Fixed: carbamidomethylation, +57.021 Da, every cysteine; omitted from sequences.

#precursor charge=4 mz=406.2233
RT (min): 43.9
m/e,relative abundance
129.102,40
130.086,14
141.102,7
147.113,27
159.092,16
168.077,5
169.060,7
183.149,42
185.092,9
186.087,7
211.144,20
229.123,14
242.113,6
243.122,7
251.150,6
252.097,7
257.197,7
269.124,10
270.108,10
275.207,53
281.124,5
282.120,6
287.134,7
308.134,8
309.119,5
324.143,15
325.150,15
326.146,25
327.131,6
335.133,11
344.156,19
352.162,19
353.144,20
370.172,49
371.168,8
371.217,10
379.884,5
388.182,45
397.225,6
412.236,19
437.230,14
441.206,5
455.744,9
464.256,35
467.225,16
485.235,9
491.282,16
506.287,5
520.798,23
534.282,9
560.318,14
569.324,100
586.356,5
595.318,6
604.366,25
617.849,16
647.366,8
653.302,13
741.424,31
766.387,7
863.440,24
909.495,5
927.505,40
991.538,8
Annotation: 147.113: y1, 275.207: y2, 491.282: y4, 604.366: y5, 741.424: y6, 371.217: y6(2+), 927.505: y7, 464.256: y7(2+), 520.798: y8(2+), 569.324: y9(2+), 379.884: y9(3+), 617.849: y10(2+), 412.236: y10(3+), 186.087: b2, 287.134: b3, 388.182: b4, 485.235: b5, 129.102: y1-H2O, 130.086: y1-NH3, 257.197: y2-H2O, 586.356: y5-H2O, 909.495: y7-H2O, 455.744: y7-NH3(2+), 560.318: y9-H2O(2+), 168.077: b2-H2O, 169.060: b2-NH3, 269.124: b3-H2O, 270.108: b3-NH3, 370.172: b4-H2O, 467.225: b5-H2O, 863.440: b8-H2O, 183.149: internal PI-CO, 211.144: internal PI, 251.150: internal HL, 324.143: internal WH, 397.225: internal PIW, 437.230: internal IWH, 534.282: internal PIWH, 647.366: internal PIWHL, 159.092: immonium W
Proposed sequence: QGTTPPIWHLTDKK
Match confidence: very high
Molecular formula: C74H116N20O21
Theoretical neutral mass: 1620.8624 Da
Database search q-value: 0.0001
Source protein: Double-stranded RNA-specific adenosine deaminase (ADAR, P55265)
Position in protein: 346-359
Neutral mass: 1620.864 Da
Stretches of unproven order: Q1-G2, T11-D12

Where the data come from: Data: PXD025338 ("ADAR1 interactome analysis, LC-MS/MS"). The sample derives from Homo sapiens. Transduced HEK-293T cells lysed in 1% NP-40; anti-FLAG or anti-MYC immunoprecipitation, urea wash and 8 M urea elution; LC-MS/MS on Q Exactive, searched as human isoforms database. Sample conditions: strain: HEK-293T; material: cells. Digestion of the proteins employed trypsin. Data were collected with HCD fragmentation on Q Exactive.